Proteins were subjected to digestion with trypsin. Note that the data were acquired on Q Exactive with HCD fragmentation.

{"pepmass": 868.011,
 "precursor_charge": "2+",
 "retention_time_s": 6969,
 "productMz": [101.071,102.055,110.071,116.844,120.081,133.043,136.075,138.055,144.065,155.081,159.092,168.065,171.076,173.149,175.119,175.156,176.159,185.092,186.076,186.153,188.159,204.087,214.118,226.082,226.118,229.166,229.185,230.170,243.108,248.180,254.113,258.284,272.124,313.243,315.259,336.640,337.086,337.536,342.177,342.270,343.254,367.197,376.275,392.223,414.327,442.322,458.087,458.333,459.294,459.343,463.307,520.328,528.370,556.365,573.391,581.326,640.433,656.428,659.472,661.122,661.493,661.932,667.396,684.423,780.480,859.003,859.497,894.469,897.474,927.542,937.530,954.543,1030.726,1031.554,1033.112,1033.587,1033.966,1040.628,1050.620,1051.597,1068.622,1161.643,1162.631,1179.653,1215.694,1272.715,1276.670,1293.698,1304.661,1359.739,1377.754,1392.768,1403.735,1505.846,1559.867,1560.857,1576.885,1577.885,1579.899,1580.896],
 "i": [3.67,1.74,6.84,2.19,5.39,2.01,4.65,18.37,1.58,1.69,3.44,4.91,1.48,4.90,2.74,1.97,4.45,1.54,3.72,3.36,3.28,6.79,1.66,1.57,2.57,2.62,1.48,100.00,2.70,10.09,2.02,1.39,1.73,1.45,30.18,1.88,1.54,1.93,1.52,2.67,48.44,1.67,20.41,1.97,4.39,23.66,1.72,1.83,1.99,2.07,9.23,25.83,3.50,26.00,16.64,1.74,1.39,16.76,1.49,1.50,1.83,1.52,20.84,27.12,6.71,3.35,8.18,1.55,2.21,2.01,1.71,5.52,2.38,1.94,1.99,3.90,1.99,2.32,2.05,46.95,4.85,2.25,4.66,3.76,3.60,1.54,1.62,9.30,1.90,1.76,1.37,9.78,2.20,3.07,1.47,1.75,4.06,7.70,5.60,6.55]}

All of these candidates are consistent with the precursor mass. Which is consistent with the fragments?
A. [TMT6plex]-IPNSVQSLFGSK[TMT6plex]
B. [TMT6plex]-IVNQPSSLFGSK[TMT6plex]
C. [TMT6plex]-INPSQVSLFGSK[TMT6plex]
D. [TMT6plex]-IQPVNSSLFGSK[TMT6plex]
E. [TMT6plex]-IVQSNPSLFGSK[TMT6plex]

Choice B ([TMT6plex]-IVNQPSSLFGSK[TMT6plex]).

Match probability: 99%
What each peak is: 376.275 -> y1 +K[TMT6plex], 463.307 -> y2 +S, 520.328 -> y3 +G, 667.396 -> y4 +F, 780.480 -> y5 +L, 954.543 -> y7 +SS, 1051.597 -> y8 +P, 1179.653 -> y9 +Q, 1293.698 -> y10 +N, 1392.768 -> y11 +V, 343.254 -> b1 +[TMT6plex]-I, 442.322 -> b2 +V, 556.365 -> b3 +N, 684.423 -> b4 +Q, 1068.622 -> b8, 1215.694 -> b9 +F, 1272.715 -> b10 +G, 1359.739 -> b11 +S, 1033.587 -> y8-H2O, 1161.643 -> y9-H2O, 1162.631 -> y9-NH3, 581.326 -> y9-H2O^2+, 1276.670 -> y10-NH3, 937.530 -> b7-H2O, 1050.620 -> b8-H2O, 315.259 -> a1, 414.327 -> a2, 528.370 -> a3, 656.428 -> a4, 1040.628 -> a8, 859.003 -> precursor-H2O^2+, 859.497 -> precursor-NH3^2+, 185.092 -> internal PS, 214.118 -> internal VN, 226.118 -> internal QP, 243.108 -> internal NQ, 254.113 -> internal PSS-H2O, 272.124 -> internal PSS, 342.177 -> internal VNQ, 101.071 -> immonium Q, 120.081 -> immonium F, 230.170 -> cleaved tag